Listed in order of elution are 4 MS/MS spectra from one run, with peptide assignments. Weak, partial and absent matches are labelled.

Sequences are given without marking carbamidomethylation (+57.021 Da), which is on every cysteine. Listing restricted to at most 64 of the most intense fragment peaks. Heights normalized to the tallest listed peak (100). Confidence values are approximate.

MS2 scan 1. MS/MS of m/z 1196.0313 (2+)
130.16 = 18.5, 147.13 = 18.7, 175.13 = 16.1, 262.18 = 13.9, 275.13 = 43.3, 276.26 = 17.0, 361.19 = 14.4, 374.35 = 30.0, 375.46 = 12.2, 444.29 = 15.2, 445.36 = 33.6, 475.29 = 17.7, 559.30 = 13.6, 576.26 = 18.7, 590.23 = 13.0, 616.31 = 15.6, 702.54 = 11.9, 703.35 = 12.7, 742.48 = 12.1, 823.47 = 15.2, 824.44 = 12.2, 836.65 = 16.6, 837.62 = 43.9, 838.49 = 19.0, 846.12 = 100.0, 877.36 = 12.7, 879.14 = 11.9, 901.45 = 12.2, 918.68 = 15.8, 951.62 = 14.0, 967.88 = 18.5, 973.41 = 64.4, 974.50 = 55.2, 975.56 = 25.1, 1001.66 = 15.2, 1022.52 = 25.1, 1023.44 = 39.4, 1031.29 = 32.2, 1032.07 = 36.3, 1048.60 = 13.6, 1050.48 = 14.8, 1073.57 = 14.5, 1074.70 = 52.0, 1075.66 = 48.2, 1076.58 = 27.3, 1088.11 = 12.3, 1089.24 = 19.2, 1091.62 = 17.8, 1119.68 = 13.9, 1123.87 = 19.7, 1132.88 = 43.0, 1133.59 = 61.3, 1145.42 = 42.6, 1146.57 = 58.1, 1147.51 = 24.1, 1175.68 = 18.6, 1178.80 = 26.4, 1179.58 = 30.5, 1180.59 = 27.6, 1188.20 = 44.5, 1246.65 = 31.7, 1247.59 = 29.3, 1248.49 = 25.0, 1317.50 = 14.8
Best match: TNDQQDRDGN[+0.9840]GDRAESWAVGAK (65%); alternatively TN[+0.9840]DQQDRDGNGDRAESWAVGAK (25%); alternatively TNDQQ[+0.9840]DRDGNGDRAESWAVGAK (5%); alternatively TNDQ[+0.9840]QDRDGNGDRAESWAVGAK (5%)
Precursor neutral mass: 2390.048 Da
Matched peaks, assuming the first:
130.16 = 18.5 [y1-NH3], 147.13 = 18.7 [y1], 175.13 = 16.1 [none], 262.18 = 13.9 [none], 275.13 = 43.3 [y3], 276.26 = 17.0 [none], 361.19 = 14.4 [none], 374.35 = 30.0 [y4], 375.46 = 12.2 [none], 444.29 = 15.2 [none], 445.36 = 33.6 [y5], 475.29 = 17.7 [none], 559.30 = 13.6 [a5], 576.26 = 18.7 [none], 590.23 = 13.0 [none], 616.31 = 15.6 [none], 702.54 = 11.9 [b6], 703.35 = 12.7 [none], 742.48 = 12.1 [none], 823.47 = 15.2 [none], 824.44 = 12.2 [none], 836.65 = 16.6 [none], 837.62 = 43.9 [b15++], 838.49 = 19.0 [none], 846.12 = 100.0 [none], 877.36 = 12.7 [none], 879.14 = 11.9 [none], 901.45 = 12.2 [y9-NH3], 918.68 = 15.8 [y9], 951.62 = 14.0 [none], 967.88 = 18.5 [none], 973.41 = 64.4 [b8], 974.50 = 55.2 [none], 975.56 = 25.1 [none], 1001.66 = 15.2 [none], 1022.52 = 25.1 [none], 1023.44 = 39.4 [none], 1031.29 = 32.2 [y19++], 1032.07 = 36.3 [none], 1048.60 = 13.6 [none], 1050.48 = 14.8 [none], 1073.57 = 14.5 [none], 1074.70 = 52.0 [y10], 1075.66 = 48.2 [none], 1076.58 = 27.3 [none], 1088.11 = 12.3 [none], 1089.24 = 19.2 [none], 1091.62 = 17.8 [none], 1119.68 = 13.9 [none], 1123.87 = 19.7 [none], 1132.88 = 43.0 [none], 1133.59 = 61.3 [none], 1145.42 = 42.6 [b10], 1146.57 = 58.1 [none], 1147.51 = 24.1 [none], 1175.68 = 18.6 [none], 1178.80 = 26.4 [none], 1179.58 = 30.5 [none], 1180.59 = 27.6 [none], 1188.20 = 44.5 [none], 1246.65 = 31.7 [y12], 1247.59 = 29.3 [y12 isotope], 1248.49 = 25.0 [none], 1317.50 = 14.8 [b12]

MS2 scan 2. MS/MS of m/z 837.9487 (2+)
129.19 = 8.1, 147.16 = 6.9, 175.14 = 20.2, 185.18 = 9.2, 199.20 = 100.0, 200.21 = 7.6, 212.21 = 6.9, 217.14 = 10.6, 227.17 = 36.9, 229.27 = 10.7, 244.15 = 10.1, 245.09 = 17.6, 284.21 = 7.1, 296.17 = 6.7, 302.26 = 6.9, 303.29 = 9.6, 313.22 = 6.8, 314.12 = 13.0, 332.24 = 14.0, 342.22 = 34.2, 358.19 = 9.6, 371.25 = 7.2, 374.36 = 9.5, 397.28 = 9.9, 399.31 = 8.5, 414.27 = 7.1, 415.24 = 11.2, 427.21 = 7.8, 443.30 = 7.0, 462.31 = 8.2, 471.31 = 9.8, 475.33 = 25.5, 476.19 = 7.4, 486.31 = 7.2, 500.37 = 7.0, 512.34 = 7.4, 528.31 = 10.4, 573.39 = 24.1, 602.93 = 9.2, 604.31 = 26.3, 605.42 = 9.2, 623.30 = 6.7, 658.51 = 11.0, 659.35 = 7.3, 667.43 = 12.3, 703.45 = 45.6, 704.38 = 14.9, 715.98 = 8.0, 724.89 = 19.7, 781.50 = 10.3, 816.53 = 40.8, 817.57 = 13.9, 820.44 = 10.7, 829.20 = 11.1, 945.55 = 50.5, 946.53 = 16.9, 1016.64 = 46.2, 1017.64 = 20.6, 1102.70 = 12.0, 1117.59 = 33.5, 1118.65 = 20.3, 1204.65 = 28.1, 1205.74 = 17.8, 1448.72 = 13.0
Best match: LIDQ[+0.9840]STAEIVETAKR (99%)
Elemental formula: C71H123N19O27
Bond coverage: 14 of 14
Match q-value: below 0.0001
Precursor neutral mass: 1673.883 Da
Stretches of unproven order: none
Matched peaks:
129.19 = 8.1 [none], 147.16 = 6.9 [none], 175.14 = 20.2 [y1], 185.18 = 9.2 [none], 199.20 = 100.0 [a2], 200.21 = 7.6 [none], 212.21 = 6.9 [none], 217.14 = 10.6 [none], 227.17 = 36.9 [b2], 229.27 = 10.7 [none], 244.15 = 10.1 [none], 245.09 = 17.6 [none], 284.21 = 7.1 [none], 296.17 = 6.7 [none], 302.26 = 6.9 [none], 303.29 = 9.6 [y2], 313.22 = 6.8 [none], 314.12 = 13.0 [a3], 332.24 = 14.0 [none], 342.22 = 34.2 [b3], 358.19 = 9.6 [none], 371.25 = 7.2 [none], 374.36 = 9.5 [y3], 397.28 = 9.9 [none], 399.31 = 8.5 [none], 414.27 = 7.1 [none], 415.24 = 11.2 [none], 427.21 = 7.8 [none], 443.30 = 7.0 [a4], 462.31 = 8.2 [none], 471.31 = 9.8 [b4], 475.33 = 25.5 [y4], 476.19 = 7.4 [y4 isotope], 486.31 = 7.2 [none], 500.37 = 7.0 [none], 512.34 = 7.4 [none], 528.31 = 10.4 [none], 573.39 = 24.1 [none], 602.93 = 9.2 [y11++], 604.31 = 26.3 [y5], 605.42 = 9.2 [y5 isotope], 623.30 = 6.7 [none], 658.51 = 11.0 [y12-H2O++], 659.35 = 7.3 [b6], 667.43 = 12.3 [y12++], 703.45 = 45.6 [y6], 704.38 = 14.9 [y6 isotope], 715.98 = 8.0 [y13-H2O++], 724.89 = 19.7 [y13++], 781.50 = 10.3 [y14++], 816.53 = 40.8 [y7], 817.57 = 13.9 [y7 isotope], 820.44 = 10.7 [none], 829.20 = 11.1 [precursor-H2O++], 945.55 = 50.5 [y8], 946.53 = 16.9 [y8 isotope], 1016.64 = 46.2 [y9], 1017.64 = 20.6 [y9 isotope], 1102.70 = 12.0 [none], 1117.59 = 33.5 [y10], 1118.65 = 20.3 [y10 isotope], 1204.65 = 28.1 [y11], 1205.74 = 17.8 [y11 isotope], 1448.72 = 13.0 [y13]

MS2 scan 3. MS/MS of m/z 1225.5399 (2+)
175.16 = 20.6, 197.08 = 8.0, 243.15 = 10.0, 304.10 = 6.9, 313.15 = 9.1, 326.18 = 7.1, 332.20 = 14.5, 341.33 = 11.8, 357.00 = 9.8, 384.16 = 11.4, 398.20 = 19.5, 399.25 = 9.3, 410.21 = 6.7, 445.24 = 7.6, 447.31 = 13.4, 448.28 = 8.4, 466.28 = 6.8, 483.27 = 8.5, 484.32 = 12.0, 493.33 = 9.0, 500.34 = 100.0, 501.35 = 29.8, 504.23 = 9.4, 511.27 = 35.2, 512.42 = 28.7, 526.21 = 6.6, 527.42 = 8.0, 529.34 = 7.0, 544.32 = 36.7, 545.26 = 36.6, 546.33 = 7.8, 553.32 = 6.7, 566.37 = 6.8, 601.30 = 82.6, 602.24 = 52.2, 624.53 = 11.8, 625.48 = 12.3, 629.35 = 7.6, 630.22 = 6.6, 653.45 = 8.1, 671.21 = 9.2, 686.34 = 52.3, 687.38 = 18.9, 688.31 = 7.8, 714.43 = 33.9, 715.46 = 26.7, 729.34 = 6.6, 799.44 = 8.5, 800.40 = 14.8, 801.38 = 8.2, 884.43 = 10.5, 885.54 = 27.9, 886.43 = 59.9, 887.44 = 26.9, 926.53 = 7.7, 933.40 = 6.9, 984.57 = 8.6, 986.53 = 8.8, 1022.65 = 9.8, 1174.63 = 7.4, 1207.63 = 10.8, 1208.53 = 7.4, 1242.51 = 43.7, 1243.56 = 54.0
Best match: SNQNTCIN[+0.9840]QM[+15.9949]PCVSLGEPVER (60%); alternatively SN[+0.9840]QNTCINQM[+15.9949]PCVSLGEPVER (15%); alternatively SNQN[+0.9840]TCINQM[+15.9949]PCVSLGEPVER (10%); alternatively SNQNTCINQ[+0.9840]M[+15.9949]PCVSLGEPVER (5%)
Precursor neutral mass: 2449.065 Da
Matched peaks, assuming the first:
175.16 = 20.6 [y1], 197.08 = 8.0 [none], 243.15 = 10.0 [none], 304.10 = 6.9 [y2], 313.15 = 9.1 [b3-NH3], 326.18 = 7.1 [none], 332.20 = 14.5 [none], 341.33 = 11.8 [none], 357.00 = 9.8 [none], 384.16 = 11.4 [none], 398.20 = 19.5 [none], 399.25 = 9.3 [none], 410.21 = 6.7 [none], 445.24 = 7.6 [none], 447.31 = 13.4 [none], 448.28 = 8.4 [none], 466.28 = 6.8 [none], 483.27 = 8.5 [y4-NH3], 484.32 = 12.0 [none], 493.33 = 9.0 [none], 500.34 = 100.0 [y4], 501.35 = 29.8 [y4 isotope], 504.23 = 9.4 [none], 511.27 = 35.2 [none], 512.42 = 28.7 [none], 526.21 = 6.6 [none], 527.42 = 8.0 [none], 529.34 = 7.0 [none], 544.32 = 36.7 [none], 545.26 = 36.6 [none], 546.33 = 7.8 [none], 553.32 = 6.7 [none], 566.37 = 6.8 [none], 601.30 = 82.6 [none], 602.24 = 52.2 [none], 624.53 = 11.8 [none], 625.48 = 12.3 [none], 629.35 = 7.6 [y5], 630.22 = 6.6 [none], 653.45 = 8.1 [none], 671.21 = 9.2 [none], 686.34 = 52.3 [y6], 687.38 = 18.9 [y6 isotope], 688.31 = 7.8 [none], 714.43 = 33.9 [none], 715.46 = 26.7 [none], 729.34 = 6.6 [none], 799.44 = 8.5 [y7], 800.40 = 14.8 [b7-H2O], 801.38 = 8.2 [none], 884.43 = 10.5 [none], 885.54 = 27.9 [none], 886.43 = 59.9 [y8], 887.44 = 26.9 [y8 isotope], 926.53 = 7.7 [none], 933.40 = 6.9 [b8], 984.57 = 8.6 [none], 986.53 = 8.8 [none], 1022.65 = 9.8 [none], 1174.63 = 7.4 [none], 1207.63 = 10.8 [none], 1208.53 = 7.4 [none], 1242.51 = 43.7 [y11], 1243.56 = 54.0 [none]

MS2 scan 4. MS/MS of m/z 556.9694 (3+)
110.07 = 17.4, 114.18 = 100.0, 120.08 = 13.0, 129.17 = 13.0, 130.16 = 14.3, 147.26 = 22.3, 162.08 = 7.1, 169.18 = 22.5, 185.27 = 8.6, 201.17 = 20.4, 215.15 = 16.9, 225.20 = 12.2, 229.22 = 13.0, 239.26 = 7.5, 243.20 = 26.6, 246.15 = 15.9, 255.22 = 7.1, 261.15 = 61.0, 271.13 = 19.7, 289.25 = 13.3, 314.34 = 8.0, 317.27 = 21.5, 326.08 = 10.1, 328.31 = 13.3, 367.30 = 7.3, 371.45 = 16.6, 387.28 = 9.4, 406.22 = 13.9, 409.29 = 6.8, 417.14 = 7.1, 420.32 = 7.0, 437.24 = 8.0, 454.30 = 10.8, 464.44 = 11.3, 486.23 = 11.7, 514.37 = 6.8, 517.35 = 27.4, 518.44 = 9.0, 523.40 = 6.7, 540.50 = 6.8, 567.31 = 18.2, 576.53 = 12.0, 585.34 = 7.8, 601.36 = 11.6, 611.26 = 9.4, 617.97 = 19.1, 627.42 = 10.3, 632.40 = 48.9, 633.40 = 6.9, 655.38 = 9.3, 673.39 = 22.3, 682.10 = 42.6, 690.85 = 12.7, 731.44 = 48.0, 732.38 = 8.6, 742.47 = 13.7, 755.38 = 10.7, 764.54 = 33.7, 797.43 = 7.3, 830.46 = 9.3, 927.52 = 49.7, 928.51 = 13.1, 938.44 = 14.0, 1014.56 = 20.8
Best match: [+42.0106]-VFQTHSPVVDSIAVK (85%); alternatively something unlisted (15%)
Elemental formula: C76H121N19O23
Bond coverage: 13 of 14
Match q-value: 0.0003
Precursor neutral mass: 1667.886 Da
Stretches of unproven order: S11-I12
Matched peaks:
110.07 = 17.4 [immonium H], 114.18 = 100.0 [a1], 120.08 = 13.0 [immonium F], 129.17 = 13.0 [none], 130.16 = 14.3 [none], 147.26 = 22.3 [y1], 162.08 = 7.1 [none], 169.18 = 22.5 [none], 185.27 = 8.6 [none], 201.17 = 20.4 [none], 215.15 = 16.9 [none], 225.20 = 12.2 [none], 229.22 = 13.0 [none], 239.26 = 7.5 [none], 243.20 = 26.6 [none], 246.15 = 15.9 [y2], 255.22 = 7.1 [none], 261.15 = 61.0 [a2], 271.13 = 19.7 [b2-H2O], 289.25 = 13.3 [b2], 314.34 = 8.0 [none], 317.27 = 21.5 [y3], 326.08 = 10.1 [none], 328.31 = 13.3 [b5++], 367.30 = 7.3 [none], 371.45 = 16.6 [none], 387.28 = 9.4 [none], 406.22 = 13.9 [none], 409.29 = 6.8 [none], 417.14 = 7.1 [b3], 420.32 = 7.0 [b7++], 437.24 = 8.0 [none], 454.30 = 10.8 [none], 464.44 = 11.3 [y9++], 486.23 = 11.7 [none], 514.37 = 6.8 [none], 517.35 = 27.4 [y5], 518.44 = 9.0 [y5 isotope], 523.40 = 6.7 [none], 540.50 = 6.8 [none], 567.31 = 18.2 [none], 576.53 = 12.0 [y11++], 585.34 = 7.8 [none], 601.36 = 11.6 [none], 611.26 = 9.4 [b11-H2O++], 617.97 = 19.1 [y12-H2O++], 627.42 = 10.3 [none], 632.40 = 48.9 [y6], 633.40 = 6.9 [y6 isotope], 655.38 = 9.3 [b5], 673.39 = 22.3 [none], 682.10 = 42.6 [y13-H2O++], 690.85 = 12.7 [y13++], 731.44 = 48.0 [y7], 732.38 = 8.6 [y7 isotope], 742.47 = 13.7 [b6], 755.38 = 10.7 [none], 764.54 = 33.7 [y14++], 797.43 = 7.3 [none], 830.46 = 9.3 [y8], 927.52 = 49.7 [y9], 928.51 = 13.1 [y9 isotope], 938.44 = 14.0 [b8], 1014.56 = 20.8 [y10]

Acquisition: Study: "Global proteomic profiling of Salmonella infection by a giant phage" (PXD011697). The biological source of the sample is Salmonella phage SPN3US. The sample: material: cells; medium: M9CA medium with glucose. Enzyme: trypsin. Mass spectrometer used: Orbitrap Fusion Lumos. Expect fragment mass errors of up to 0.5 m/z.